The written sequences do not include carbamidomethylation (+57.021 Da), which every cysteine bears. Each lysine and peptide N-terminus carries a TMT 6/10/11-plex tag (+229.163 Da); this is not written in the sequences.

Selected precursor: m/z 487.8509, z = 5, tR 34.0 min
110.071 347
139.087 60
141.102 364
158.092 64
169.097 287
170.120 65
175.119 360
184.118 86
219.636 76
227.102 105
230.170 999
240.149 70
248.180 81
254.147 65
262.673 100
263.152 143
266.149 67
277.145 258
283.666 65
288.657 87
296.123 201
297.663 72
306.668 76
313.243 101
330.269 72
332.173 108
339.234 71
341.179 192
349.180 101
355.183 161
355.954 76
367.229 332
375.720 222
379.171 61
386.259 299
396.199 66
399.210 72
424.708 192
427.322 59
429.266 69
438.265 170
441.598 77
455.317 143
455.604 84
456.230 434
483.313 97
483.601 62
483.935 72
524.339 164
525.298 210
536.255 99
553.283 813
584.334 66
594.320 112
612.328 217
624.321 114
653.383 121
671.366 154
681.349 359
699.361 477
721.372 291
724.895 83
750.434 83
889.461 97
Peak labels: [(175.12, "y1 +R"), (399.21, "y3 +SH"), (456.23, "y4 +G"), (553.28, "y5 +P"), (277.15, "y5++"), (624.32, "y6 +A"), (721.37, "y7 +P"), (889.46, "y9 +PA"), (367.23, "b1 +H"), (184.12, "b1++"), (438.27, "b2 +A"), (219.64, "b2++"), (525.30, "b3 +S"), (263.15, "b3++"), (612.33, "b4 +S"), (306.67, "b4++"), (699.36, "b5 +S"), (158.09, "y1-NH3"), (536.26, "y5-NH3"), (254.15, "b3-H2O++"), (594.32, "b4-H2O"), (297.66, "b4-H2O++"), (681.35, "b5-H2O"), (341.18, "b5-H2O++"), (724.90, "b10-H3PO4++"), (339.23, "a1"), (584.33, "a4"), (671.37, "a5"), (141.10, "internal PA-CO"), (169.10, "internal PA"), (227.10, "internal PE"), (266.15, "internal PAP"), (379.17, "internal PGSH"), (427.32, "internal PK-CO"), (455.32, "internal PK"), (110.07, "imm H"), (230.17, "tag ion")]
Best candidate: HASSSPES[Phospho]PKPAPAPGSHR
Estimated confidence: 80%
Other candidates: HASSS[Phospho]PESPKPAPAPGSHR, 20%
Localization is not certain.
Organism: Homo sapiens
Precursor neutral mass: 2434.218 Da

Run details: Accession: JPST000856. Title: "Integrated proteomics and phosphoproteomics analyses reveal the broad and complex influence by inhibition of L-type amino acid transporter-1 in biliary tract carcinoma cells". Sample organism: Homo sapiens. Enzyme: trypsin. Instrument | Q Exactive.